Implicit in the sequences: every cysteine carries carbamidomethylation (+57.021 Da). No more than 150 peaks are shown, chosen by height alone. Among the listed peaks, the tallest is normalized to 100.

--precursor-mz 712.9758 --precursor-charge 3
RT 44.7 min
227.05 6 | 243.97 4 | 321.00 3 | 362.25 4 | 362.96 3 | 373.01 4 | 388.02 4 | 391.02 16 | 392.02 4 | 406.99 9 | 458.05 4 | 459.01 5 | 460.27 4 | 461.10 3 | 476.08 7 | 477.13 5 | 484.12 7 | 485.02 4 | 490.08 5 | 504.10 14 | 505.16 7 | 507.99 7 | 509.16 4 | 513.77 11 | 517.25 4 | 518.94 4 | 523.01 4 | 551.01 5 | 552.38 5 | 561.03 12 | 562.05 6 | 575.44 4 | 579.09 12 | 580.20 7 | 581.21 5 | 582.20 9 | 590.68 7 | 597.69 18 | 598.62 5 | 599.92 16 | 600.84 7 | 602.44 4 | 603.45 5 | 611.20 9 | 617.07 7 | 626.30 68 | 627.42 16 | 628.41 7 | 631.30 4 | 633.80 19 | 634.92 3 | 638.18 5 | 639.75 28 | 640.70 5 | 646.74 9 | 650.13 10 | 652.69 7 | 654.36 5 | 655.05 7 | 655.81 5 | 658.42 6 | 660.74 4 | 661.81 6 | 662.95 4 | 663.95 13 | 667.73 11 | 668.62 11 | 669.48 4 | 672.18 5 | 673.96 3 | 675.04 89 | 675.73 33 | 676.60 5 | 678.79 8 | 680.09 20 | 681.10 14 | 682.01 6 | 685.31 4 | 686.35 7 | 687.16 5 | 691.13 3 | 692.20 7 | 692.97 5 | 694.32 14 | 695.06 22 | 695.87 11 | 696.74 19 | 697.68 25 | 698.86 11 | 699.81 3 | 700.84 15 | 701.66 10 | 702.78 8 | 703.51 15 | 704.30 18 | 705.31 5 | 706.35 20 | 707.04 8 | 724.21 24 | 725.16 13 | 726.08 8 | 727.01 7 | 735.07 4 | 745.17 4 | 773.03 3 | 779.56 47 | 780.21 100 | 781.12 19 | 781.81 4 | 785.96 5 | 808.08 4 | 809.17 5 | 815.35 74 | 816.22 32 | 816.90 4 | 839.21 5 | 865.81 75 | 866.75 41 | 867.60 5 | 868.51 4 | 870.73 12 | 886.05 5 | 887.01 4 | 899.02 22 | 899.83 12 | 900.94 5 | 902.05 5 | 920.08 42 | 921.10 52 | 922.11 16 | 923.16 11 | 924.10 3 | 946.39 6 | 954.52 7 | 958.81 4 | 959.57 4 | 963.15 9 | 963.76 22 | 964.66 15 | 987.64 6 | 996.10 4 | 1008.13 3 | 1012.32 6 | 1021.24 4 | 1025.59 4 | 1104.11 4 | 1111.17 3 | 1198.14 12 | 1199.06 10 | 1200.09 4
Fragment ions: 513.77 [y10²⁺] | 597.69 [y12²⁺ +PA] | 626.30 [y13²⁺ +G] | 706.35 [y14²⁺ +C] | 780.21 [y15²⁺ +F] | 815.35 [y16²⁺ +A] | 865.81 [y17²⁺ +T] | 639.75 [y18³⁺ +W] | 406.99 [b3 +YGW] | 579.09 [b5 +TA]
Candidates: {"YGWTAFCGPAGPHGQASCGR": "99%"}
Modifications: only the fixed ones; Monoisotopic mass: 2135.9054 Da; Bonds covered: 8 of 19; Residues whose order the peaks leave open: Y1-G2, P9-A10, G11-R20

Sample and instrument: The peptides come from proteins digested with trypsin. Fragment ions were generated by CID. MS2 resolution: low (0.5 m/z tolerance).